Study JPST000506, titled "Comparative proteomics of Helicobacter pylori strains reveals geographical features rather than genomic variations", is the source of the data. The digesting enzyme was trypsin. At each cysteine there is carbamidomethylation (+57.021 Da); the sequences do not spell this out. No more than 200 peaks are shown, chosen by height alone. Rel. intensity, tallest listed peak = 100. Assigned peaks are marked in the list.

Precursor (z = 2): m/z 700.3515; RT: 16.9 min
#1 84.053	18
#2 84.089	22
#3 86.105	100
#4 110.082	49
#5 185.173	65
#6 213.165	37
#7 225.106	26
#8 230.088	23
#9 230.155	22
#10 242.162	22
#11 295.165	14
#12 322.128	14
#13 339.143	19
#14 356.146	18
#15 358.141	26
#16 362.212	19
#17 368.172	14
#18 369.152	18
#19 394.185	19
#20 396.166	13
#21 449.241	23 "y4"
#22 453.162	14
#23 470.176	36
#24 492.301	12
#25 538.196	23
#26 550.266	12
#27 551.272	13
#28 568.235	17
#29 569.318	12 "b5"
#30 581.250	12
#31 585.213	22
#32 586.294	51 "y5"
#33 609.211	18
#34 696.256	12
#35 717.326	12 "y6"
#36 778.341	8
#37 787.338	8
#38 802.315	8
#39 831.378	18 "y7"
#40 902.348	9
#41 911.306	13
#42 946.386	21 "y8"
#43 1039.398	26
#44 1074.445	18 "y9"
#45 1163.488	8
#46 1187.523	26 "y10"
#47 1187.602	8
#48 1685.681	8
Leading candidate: VIIQDNMHSNTK
Match confidence: 99%
Runners-up: nothing close
Calculated monoisotopic mass: 1398.6925 Da; Share of listed intensity explained: 18%; Backbone bonds with an ion: 7 of 11